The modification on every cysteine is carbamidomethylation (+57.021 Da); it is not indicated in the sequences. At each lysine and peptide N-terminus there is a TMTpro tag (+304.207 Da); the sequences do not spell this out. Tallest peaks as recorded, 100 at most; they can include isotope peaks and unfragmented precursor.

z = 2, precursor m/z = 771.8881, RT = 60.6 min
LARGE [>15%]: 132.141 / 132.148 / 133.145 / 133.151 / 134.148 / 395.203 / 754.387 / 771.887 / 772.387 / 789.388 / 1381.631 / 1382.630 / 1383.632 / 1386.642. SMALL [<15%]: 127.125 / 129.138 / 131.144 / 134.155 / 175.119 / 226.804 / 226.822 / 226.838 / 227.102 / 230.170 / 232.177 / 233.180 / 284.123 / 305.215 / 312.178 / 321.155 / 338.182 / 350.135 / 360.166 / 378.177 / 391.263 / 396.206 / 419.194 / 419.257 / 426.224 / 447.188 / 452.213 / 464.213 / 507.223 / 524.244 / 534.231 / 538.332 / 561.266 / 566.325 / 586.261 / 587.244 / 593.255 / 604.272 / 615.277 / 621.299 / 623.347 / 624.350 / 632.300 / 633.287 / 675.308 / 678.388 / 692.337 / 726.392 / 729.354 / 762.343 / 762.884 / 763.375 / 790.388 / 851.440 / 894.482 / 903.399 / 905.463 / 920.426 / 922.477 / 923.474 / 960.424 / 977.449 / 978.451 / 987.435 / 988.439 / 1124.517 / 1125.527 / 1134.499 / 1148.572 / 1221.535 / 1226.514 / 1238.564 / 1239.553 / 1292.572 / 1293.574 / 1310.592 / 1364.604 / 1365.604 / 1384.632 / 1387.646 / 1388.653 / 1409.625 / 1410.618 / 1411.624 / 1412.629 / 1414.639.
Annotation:
m/z 175.119: y_1
m/z 338.182: y_2
m/z 395.203: y_3
m/z 524.244: y_4
m/z 621.299: y_5
m/z 692.337: y_6
m/z 789.388: y_7
m/z 920.426: y_8
m/z 977.449: y_9
m/z 1124.517: y_10
m/z 419.257: b_1
m/z 566.325: b_2
m/z 623.347: b_3
m/z 754.387: b_4
m/z 851.440: b_5
m/z 922.477: b_6
m/z 1148.572: b_8
m/z 321.155: y_2-NH3
m/z 378.177: y_3-NH3
m/z 507.223: y_4-NH3
m/z 604.272: y_5-NH3
m/z 675.308: y_6-NH3
m/z 903.399: y_8-NH3
m/z 960.424: y_9-NH3
m/z 391.263: a_1
m/z 538.332: a_2
m/z 726.392: a_4
m/z 894.482: a_6
m/z 762.884: precursor-H2O++
m/z 763.375: precursor-NH3++
m/z 771.887: precursor++
m/z 284.123: internal-PEG
m/z 350.135: internal-EGY
m/z 447.188: internal-PEGY
m/z 452.213: internal-PAPEG
m/z 615.277: internal-PAPEGY
m/z 305.215: intact tag
m/z 127.125: reporter ion
m/z 129.138: reporter ion
m/z 131.144: reporter ion
m/z 132.141: reporter ion
m/z 132.148: reporter ion
m/z 133.145: reporter ion
m/z 133.151: reporter ion
m/z 134.148: reporter ion
m/z 134.155: reporter ion
m/z 396.206: y_3 isotope
m/z 624.350: b_3 isotope
m/z 772.387: precursor++ isotope
m/z 790.388: y_7 isotope
m/z 923.474: b_6 isotope
m/z 978.451: y_9 isotope
m/z 1125.527: y_10 isotope
Candidate sequences:
- NFGMPAPEGYR (near certain)
Formula: C63[13C]7H104N16[15N]2O19S; Bonds covered: 10 of 10; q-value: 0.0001; Observed mass: 1541.762 Da; Residues the ladder does not order: none

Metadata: The protein sample was treated with trypsin for digestion. Spectra from Orbitrap Fusion Lumos.